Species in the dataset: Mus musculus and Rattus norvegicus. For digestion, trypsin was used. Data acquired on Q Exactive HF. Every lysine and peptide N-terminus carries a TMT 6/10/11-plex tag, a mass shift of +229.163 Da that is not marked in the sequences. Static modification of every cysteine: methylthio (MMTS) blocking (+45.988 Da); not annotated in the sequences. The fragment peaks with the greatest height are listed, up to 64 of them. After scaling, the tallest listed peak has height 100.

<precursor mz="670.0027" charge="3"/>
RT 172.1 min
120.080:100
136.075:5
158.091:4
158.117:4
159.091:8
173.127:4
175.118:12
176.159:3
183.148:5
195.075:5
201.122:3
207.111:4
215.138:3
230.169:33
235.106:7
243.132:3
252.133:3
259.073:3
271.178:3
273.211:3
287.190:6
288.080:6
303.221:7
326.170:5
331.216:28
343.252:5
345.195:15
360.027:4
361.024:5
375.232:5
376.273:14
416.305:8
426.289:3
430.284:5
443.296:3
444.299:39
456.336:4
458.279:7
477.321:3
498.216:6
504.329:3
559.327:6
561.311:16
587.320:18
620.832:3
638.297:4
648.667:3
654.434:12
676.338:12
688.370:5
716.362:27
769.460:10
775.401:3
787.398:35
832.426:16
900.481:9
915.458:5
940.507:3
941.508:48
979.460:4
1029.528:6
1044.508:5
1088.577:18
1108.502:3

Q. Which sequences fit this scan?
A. DLEEALEM[Oxidation]GVDWSLR
Match probability: 0.90

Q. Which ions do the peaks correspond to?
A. y1-NH3+ = 158.091, imm(W) = 159.091, y1+ = 175.118, cleaved tag = 230.169, y2-NH3+ = 271.178, b1+ = 345.195, y3+ = 375.232, a2+ = 430.284, b2+ = 458.279, a3+ = 559.327, y4+ = 561.311, b3+ = 587.320, y11-NH3++ = 638.297, precursor-CH4SO+++ = 648.667, y5+ = 676.338, a4+ = 688.370, b4+ = 716.362, y6+ = 775.401, b5+ = 787.398, y7+ = 832.426, b6+ = 900.481, y8-CH4SO+ = 915.458, y8+ = 979.460, b7+ = 1029.528, y9-CH4SO+ = 1044.508, y9+ = 1108.502